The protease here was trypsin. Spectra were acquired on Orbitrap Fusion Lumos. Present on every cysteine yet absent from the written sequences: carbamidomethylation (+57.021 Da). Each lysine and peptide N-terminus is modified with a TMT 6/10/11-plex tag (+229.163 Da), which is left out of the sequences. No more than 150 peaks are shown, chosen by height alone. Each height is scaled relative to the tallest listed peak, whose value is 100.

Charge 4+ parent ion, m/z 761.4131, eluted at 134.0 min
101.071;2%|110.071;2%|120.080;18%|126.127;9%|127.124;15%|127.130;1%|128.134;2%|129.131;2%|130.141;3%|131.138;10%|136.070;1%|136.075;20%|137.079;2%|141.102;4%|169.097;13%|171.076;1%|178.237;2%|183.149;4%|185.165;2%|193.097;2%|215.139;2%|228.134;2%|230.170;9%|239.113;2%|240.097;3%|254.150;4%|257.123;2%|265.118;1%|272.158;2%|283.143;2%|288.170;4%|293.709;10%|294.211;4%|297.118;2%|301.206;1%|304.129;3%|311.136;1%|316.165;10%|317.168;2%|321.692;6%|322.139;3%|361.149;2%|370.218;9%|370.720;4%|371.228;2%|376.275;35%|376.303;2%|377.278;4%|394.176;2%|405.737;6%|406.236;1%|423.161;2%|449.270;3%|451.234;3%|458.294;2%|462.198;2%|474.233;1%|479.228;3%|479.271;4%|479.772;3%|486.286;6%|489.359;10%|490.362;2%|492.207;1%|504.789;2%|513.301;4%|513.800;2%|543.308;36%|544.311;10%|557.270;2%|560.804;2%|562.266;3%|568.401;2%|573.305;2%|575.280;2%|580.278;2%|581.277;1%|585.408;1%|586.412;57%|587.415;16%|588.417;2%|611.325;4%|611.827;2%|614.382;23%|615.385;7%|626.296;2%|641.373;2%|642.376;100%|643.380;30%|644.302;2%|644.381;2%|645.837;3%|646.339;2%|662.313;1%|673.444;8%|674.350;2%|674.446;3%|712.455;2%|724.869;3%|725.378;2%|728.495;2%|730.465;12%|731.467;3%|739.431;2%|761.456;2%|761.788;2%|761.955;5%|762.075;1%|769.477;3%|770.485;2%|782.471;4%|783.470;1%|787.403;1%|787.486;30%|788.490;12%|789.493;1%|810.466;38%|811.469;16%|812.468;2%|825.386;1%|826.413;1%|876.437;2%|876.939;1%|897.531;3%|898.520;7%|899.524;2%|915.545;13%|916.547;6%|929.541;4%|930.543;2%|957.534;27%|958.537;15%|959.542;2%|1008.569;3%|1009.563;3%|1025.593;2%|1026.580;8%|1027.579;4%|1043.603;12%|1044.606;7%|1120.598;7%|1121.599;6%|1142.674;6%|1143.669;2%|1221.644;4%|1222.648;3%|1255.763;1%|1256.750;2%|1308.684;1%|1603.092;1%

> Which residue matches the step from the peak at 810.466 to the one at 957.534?
The interval measures 147.068 and matches phenylalanine (F), residue mass 147.068.

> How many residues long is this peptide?
Length: 27 residues.

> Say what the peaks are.
642.376 → b6
586.412 → y3
810.466 → b8
543.308 → b5
376.275 → y1
643.380 → b6 13C
787.486 → y6
957.534 → b9
614.382 → a6
136.075 → immonium Y
120.080 → immonium F
587.415 → y3 13C
811.469 → b8 13C
958.537 → b9 13C
127.124 → tag reporter
169.097 → int(PA)
915.545 → y7
1043.603 → y8
788.490 → y6 13C
730.465 → y5
544.311 → b5 13C
293.709 → y3++
316.165 → int(PAF)
489.359 → y2
131.138 → tag reporter
126.127 → tag reporter
230.170 → intact tag
1026.580 → y8-NH3
673.444 → y4
1120.598 → b10
1044.606 → y8 13C
898.520 → y7-NH3
615.385 → a6 13C
1142.674 → y9
916.547 → y7 13C
1121.599 → b10 13C
486.286 → b4
782.471 → a8
929.541 → a9
513.301 → y8-H2O++
141.102 → int(PA-CO)
1221.644 → b11
294.211 → y3++ 13C
377.278 → y1 13C
1027.579 → y8-NH3 13C
254.150 → int(GVP)
1222.648 → b11 13C
731.467 → y5 13C
769.477 → y6-H2O
130.141 → tag reporter
449.270 → y7-H2O++
322.139 → int(TGY)
304.129 → int(TGY-H2O)
897.531 → y7-H2O
674.446 → y4 13C
479.228 → int(PAFY)
644.381 → b6 13C2
490.362 → y2 13C
257.123 → int(QQ)
580.278 → int(PAFYT)
812.468 → b8 13C2
228.134 → int(VQ)
930.543 → a9 13C
283.143 → int(FY-CO)
1025.593 → y8-H2O
513.800 → y8-H2O++ 13C
1143.669 → y9 13C
101.071 → immonium Q
712.455 → y5-H2O
959.542 → b9 13C2
899.524 → y7-NH3 13C
317.168 → int(PAF) 13C
568.401 → y3-H2O
128.134 → tag reporter
588.417 → y3 13C2
770.485 → y6-H2O 13C
215.139 → int(TL)
129.131 → tag reporter
137.079 → immonium Y 13C
739.431 → b7
272.158 → int(GTL)
371.228 → int(GTLV)
458.294 → a4
265.118 → int(YT)
311.136 → int(FY)
301.206 → b1
789.493 → y6 13C2
1255.763 → y10
127.130 → tag reporter
1308.684 → b12
783.470 → a8 13C
581.277 → int(PAFYT) 13C

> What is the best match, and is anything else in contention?
AGGAGVPAFYTSTGYGTLVQQGGSPIK (0.99)

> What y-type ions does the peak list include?
y1, y2, y3, y4, y5, y6, y7, y8, y9 and y10.